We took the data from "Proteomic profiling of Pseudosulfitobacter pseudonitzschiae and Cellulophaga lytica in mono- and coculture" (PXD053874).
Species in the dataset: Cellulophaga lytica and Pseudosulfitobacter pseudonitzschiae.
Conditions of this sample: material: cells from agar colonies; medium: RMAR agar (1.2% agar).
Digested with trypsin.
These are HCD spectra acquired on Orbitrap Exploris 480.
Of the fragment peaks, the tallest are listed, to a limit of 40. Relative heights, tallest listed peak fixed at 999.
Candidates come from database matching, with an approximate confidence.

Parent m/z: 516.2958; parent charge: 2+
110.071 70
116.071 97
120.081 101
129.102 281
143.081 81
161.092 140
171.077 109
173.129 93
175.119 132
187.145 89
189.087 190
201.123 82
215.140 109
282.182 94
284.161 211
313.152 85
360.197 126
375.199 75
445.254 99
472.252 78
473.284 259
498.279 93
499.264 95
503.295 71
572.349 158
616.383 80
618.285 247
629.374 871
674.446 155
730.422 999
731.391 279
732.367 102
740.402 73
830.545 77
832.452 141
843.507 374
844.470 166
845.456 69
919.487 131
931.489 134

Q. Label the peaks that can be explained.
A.
161.092  a2
171.077  b2-H2O
175.119  y1
187.145  TL-CO internal
189.087  b2
215.140  TL internal
284.161  b3-H2O
360.197  y3
473.284  y4
572.349  y5
629.374  y6
730.422  y7
843.507  y8

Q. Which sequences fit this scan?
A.
1. STLTGVINAR (0.99)
Likely also present: ISSELSLAGR (2+), giving b2 201.123, y5 503.295, y6 616.383, y8 832.452, y9 919.487